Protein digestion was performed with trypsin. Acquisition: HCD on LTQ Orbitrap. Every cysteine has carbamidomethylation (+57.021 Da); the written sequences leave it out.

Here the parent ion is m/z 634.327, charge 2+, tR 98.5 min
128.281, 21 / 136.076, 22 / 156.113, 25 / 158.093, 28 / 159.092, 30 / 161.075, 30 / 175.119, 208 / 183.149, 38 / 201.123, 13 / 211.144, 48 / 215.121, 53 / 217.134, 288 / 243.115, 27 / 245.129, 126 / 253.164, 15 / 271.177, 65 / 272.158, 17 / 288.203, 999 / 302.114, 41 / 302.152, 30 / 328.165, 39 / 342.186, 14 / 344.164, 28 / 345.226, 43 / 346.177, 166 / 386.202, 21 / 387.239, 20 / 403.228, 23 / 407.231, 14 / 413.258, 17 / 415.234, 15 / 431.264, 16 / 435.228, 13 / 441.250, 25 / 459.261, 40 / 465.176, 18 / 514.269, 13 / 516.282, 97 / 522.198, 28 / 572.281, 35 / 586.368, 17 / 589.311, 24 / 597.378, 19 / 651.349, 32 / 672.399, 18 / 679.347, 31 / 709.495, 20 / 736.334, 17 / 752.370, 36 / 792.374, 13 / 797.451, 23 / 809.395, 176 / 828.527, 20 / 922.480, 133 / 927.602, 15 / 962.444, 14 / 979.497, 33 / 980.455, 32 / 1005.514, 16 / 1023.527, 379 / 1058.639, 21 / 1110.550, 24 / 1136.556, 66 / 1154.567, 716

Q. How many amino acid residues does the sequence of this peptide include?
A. It has 10 residues.

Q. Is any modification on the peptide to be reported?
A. Yes, this peptide carries dimethylation on the N-terminus.

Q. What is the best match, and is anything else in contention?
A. [Dimethyl]-SMVLGYWDIR
Match confidence: 0.90

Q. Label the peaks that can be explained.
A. 175.119 -> y1 | 288.203 -> y2 | 403.228 -> y3 | 589.311 -> y4 | 752.370 -> y5 | 809.395 -> y6 | 922.480 -> y7 | 346.177 -> b3 | 459.261 -> b4 | 516.282 -> b5 | 679.347 -> b6 | 980.455 -> b8 | 158.093 -> y1-NH3 | 271.177 -> y2-NH3 | 386.202 -> y3-NH3 | 572.281 -> y4-NH3 | 792.374 -> y6-NH3 | 328.165 -> b3-H2O | 441.250 -> b4-H2O | 962.444 -> b8-H2O | 651.349 -> a6 | 302.114 -> WD internal | 465.176 -> YWD internal | 522.198 -> GYWD internal | 136.076 -> Y immonium | 159.092 -> W immonium